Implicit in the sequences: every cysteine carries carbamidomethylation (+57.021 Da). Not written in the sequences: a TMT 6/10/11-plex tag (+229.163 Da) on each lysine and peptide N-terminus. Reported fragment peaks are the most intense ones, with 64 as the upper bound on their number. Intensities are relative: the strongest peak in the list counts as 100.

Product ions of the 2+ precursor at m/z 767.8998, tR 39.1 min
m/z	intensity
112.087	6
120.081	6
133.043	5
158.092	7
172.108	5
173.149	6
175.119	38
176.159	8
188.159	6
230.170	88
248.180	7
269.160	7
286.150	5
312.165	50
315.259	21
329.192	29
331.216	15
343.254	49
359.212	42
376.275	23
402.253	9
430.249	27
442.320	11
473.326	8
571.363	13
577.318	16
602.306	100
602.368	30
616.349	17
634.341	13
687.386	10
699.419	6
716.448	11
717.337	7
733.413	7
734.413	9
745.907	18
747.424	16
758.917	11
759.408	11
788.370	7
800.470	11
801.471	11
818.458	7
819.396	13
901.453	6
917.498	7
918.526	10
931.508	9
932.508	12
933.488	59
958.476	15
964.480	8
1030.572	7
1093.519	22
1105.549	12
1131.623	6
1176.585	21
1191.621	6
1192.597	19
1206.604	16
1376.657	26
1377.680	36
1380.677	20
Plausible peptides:
#1 EAFGLADCLPGR, probability 99%
Elemental formula: C64[13C]4H108N17[15N]O20S | Calculated monoisotopic mass: 1533.7813 Da | Error: +2.5 ppm | Protein match: Glutamyl-tRNA reductase (hemA, A0A6P1ZJA1) | Location: 21-32 | Protein's organism: Oceanidesulfovibrio marinus
Peaks accounted for:
602.306  y5
230.170  tag ion
933.488  b7
312.165  y3-NH3
359.212  b1
175.119  y1
329.192  y3
430.249  b2
1093.519  b8
1176.585  y11
1206.604  b9
747.424  b5
577.318  b3
331.216  a1
958.476  y9
634.341  b4
1105.549  y10
402.253  a2
158.092  y1-NH3
788.370  y7
717.337  y6
818.458  b6
112.087  Imm-R-NH3
901.453  y8
120.081  Imm-F
133.043  Imm-C(cam)
Probably mixed in: LSADAIMPEK [z=2] - y1 376.275, y3 602.368, b4 616.349, b5 687.386, y4 733.413, b6 800.470, b7 931.508

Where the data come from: The sample was prepared from Oceanidesulfovibrio marinus. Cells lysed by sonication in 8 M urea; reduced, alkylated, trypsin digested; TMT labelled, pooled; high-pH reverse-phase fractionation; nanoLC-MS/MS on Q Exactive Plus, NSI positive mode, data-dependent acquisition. Experimental condition: run type: fraction series; strain: CS1; material: cells. The enzyme used for digestion was trypsin. The instrument was Q Exactive Plus, and the fragmentation method was HCD.